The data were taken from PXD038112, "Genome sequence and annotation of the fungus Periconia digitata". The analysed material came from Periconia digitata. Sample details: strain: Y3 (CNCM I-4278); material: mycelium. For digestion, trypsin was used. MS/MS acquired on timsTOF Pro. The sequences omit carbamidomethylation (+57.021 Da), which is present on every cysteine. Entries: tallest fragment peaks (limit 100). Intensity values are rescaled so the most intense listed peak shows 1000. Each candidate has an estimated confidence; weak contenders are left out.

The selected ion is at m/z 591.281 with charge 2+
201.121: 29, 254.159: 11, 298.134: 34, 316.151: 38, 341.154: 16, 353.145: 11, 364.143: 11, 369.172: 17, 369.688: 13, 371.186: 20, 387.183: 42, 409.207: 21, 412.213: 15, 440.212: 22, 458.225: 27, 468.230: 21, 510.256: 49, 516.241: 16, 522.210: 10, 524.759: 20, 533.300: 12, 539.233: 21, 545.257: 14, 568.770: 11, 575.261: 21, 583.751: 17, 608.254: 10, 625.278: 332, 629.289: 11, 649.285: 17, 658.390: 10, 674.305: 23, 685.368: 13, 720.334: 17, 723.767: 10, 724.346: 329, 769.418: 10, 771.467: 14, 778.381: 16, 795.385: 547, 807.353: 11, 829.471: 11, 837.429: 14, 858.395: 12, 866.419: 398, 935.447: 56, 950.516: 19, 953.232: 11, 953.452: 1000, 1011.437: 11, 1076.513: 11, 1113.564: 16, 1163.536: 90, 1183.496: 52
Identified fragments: 201.121 a2; 298.134 b3-H2O; 316.151 b3; 369.172 b4-H2O; 387.183 b4; 409.207 y3; 440.212 b5-H2O; 458.225 b5; 468.230 y9-H2O 2+; 510.256 y4; 524.759 y10-H2O 2+; 608.254 y5-NH3; 625.278 y5; 724.346 y6; 795.385 y7; 866.419 y8; 935.447 y9-H2O; 953.452 y9
Suggested sequence: DLSAAVDTFDK
Estimated confidence: 0.99
Formula: C51H80N12O20
Calculated monoisotopic mass: 1180.5612 Da
Bond coverage: 7 of 10
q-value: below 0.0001
Protein: Calcofluor white hypersensitive protein (PDIGIT_LOCUS6567, A0A9W4UCR2)
Residues: 115-125
Taxon: Periconia digitata
Precursor neutral mass: 1180.547 Da
Residues whose order the peaks leave open: D1-L2, F9-K11